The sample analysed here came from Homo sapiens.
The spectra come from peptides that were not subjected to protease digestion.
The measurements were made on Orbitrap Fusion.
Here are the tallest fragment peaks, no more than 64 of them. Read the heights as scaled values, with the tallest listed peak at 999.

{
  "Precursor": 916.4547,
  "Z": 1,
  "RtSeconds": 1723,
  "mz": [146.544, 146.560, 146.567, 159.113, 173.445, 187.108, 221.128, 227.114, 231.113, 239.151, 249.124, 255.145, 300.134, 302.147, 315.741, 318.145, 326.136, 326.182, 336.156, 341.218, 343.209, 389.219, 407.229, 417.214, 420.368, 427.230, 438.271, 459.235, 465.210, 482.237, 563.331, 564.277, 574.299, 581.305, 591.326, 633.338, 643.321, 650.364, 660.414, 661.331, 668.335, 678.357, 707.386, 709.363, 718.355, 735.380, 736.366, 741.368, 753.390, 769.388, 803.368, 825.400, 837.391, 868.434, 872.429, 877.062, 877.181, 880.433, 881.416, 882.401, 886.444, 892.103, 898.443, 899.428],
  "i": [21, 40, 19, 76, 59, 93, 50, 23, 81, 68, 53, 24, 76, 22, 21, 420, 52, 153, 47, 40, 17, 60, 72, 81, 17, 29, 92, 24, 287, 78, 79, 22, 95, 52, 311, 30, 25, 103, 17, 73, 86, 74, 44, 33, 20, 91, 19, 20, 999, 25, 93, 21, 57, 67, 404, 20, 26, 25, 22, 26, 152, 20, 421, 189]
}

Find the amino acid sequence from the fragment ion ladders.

The precursor ion (m/z 916.4547, charge 1+) has a neutral mass of 915.447 Da.

Here is the y series, read from the C-terminus and starting from water plus a proton (19.018):
y ion 326.136: +307.118 = a stretch of undetermined residues
y ion 482.237: +156.101 = R
y ion 581.305: +99.068 = V
y ion 668.335: +87.030 = S
y ion 769.388: +101.053 = T
From the last y ion to the intact peptide (MH+): 147.07 = F

The b series goes from the N-terminus, and its starting value is a proton (1.007):
b2 249.124: +248.117 = perhaps F + T (order unknown)
b3 336.156: +87.032 = S
b5 591.326: +255.170 = perhaps R + V (order unknown)
b6 678.357: +87.031 = S
b7 735.380: +57.023 = G
Gap between the last b ion and the whole peptide (MH+, less water): 163.06 = Y

The matched peptide reads FTSVRSGY and has a calculated mass of 915.445 Da.

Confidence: 0.99
Peaks accounted for: 221.13: a(2), 249.12: b(2), 326.14: y(3), 336.16: b(3), 343.21: SVR internal, 417.21: b(4)-H2O, 465.21: y(4)-NH3, 482.24: y(4), 563.33: a(5), 564.28: y(5)-NH3, 574.30: b(5)-NH3, 581.31: y(5), 591.33: b(5), 650.36: a(6), 661.33: b(6)-NH3, 668.34: y(6), 678.36: b(6), 707.39: a(7), 718.36: b(7)-NH3, 735.38: b(7), 769.39: y(7), 898.44: p-H2O, 899.43: p-NH3